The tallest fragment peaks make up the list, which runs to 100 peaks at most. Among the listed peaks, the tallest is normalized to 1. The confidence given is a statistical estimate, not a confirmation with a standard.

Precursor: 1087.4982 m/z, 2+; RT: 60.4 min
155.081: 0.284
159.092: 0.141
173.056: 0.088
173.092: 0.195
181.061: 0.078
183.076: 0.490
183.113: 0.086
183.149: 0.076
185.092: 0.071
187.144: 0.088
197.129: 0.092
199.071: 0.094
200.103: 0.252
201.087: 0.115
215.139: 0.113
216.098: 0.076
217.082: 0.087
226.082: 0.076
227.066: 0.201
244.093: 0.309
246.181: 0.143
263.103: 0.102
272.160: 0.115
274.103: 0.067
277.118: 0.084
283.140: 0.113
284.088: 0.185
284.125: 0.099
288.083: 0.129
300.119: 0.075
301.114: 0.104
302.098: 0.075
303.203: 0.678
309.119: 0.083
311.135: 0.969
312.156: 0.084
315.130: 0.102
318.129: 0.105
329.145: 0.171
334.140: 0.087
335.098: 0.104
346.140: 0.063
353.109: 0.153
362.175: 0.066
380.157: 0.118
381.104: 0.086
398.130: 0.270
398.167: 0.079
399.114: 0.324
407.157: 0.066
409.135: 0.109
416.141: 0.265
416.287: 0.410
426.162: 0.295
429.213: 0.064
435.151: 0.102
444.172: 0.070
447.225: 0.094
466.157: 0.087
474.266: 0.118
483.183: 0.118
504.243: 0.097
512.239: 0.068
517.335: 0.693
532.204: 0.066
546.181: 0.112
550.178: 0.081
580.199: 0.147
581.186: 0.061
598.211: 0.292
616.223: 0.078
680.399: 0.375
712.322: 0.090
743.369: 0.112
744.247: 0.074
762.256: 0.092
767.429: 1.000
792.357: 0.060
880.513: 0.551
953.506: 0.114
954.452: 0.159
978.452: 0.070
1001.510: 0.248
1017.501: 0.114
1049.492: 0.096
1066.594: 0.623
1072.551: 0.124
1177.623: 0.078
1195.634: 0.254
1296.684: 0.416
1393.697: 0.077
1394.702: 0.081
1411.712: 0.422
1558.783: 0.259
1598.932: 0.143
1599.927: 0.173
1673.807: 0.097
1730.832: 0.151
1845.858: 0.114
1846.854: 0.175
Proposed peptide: EAQDGDFDTEWLSYTLGVK
Estimated probability: 99%
Close rivals: none
Mods: none
Calculated monoisotopic mass: 2172.9851 Da
Error: -1.5 ppm
Taxon: Aliivibrio salmonicida
Order not shown by the fragments: E1-A2, V18-K19
Matched peaks: 246.181 is y2, 303.203 is y3, 416.287 is y4, 517.335 is y5, 680.399 is y6, 767.429 is y7, 880.513 is y8, 1066.594 is y9, 1195.634 is y10, 1296.684 is y11, 1411.712 is y12, 1558.783 is y13, 1673.807 is y14, 1730.832 is y15, 1845.858 is y16, 201.087 is b2, 329.145 is b3, 444.172 is b4, 616.223 is b6, 1177.623 is y10-H2O, 1393.697 is y12-H2O, 978.452 is y17-H2O²⁺, 183.076 is b2-H2O, 311.135 is b3-H2O, 426.162 is b4-H2O, 483.183 is b5-H2O, 598.211 is b6-H2O, 173.092 is a2, 173.056 is int. DG, 187.144 is int. TL-CO, 197.129 is int. TL-H2O, 199.071 is int. DT-H2O, 200.103 is int. AQ, 215.139 is int. TL, 216.098 is int. QD-CO, 217.082 is int. DT, 244.093 is int. QD, 263.103 is int. DF, 272.160 is int. TLG, 288.083 is int. DGD, 301.114 is int. QDG, 315.130 is int. AQD, 416.141 is int. QDGD, 429.213 is int. EWL, 435.151 is int. DGDF, 532.204 is int. DTEW, 159.092 is immonium W, 1394.702 is y12-H2O+i, 1846.854 is y16+i

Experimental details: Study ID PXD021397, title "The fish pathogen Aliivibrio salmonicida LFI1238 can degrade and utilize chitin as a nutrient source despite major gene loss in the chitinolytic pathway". Species: Aliivibrio salmonicida LFI1238. Cultures in minimal medium with 1% beta-chitin harvested at mid-exponential phase; supernatant, pellet and chitin-bound fractions; BugBuster lysis, TCA precipitation, short SDS-gel cleanup, in-gel trypsin digestion, C18 ZipTip; label-free LC-MS/MS on Q Exactive. Experimental condition: strain: LFI1238; medium: minimal medium with 1% beta-chitin as sole carbon source; time: mid-exponential phase. Proteins were digested with trypsin. Measured on Q Exactive (HCD).